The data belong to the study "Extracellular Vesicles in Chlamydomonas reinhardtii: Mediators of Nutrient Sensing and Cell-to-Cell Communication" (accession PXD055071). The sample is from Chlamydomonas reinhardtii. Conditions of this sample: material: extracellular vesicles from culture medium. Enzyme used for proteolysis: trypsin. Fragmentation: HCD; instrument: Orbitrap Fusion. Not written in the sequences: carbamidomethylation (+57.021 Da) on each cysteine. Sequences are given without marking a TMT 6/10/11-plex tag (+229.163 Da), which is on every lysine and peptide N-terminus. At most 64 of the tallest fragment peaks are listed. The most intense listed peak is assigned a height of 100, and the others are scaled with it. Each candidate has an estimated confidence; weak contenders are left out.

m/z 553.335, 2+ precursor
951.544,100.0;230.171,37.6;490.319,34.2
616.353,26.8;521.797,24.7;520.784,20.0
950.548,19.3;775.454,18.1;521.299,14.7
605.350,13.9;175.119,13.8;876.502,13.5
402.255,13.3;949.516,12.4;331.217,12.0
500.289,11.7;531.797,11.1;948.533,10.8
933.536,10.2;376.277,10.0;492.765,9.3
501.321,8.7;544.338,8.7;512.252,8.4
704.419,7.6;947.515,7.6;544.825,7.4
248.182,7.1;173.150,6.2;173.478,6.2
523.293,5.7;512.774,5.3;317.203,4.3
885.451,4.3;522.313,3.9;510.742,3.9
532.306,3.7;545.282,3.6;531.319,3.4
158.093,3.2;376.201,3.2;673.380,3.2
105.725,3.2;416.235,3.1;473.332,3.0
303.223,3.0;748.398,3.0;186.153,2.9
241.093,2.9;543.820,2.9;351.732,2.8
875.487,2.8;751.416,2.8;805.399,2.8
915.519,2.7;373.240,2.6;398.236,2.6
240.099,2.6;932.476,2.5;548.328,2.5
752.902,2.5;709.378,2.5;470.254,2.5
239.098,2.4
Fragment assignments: 230.171 (intact tag), 303.223 (a1), 331.217 (b1), 376.277 (y1), 402.255 (b2), 473.332 (a3), 490.319 (y3), 501.321 (b3), 544.338 (p-H2O++), 544.825 (p-NH3++), 605.350 (y4), 616.353 (b4), 673.380 (b5), 704.419 (y5), 775.454 (y6)
Shortlist:
* TAVDGGK - 99%
Mods: only the fixed ones; Matched intensity: 34%; Bonds covered: 6 of 6; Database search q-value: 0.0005; From protein: C2 domain-containing protein (CHLRE_02g110350v5, A0A2K3E2Y6); Position in protein: 44-50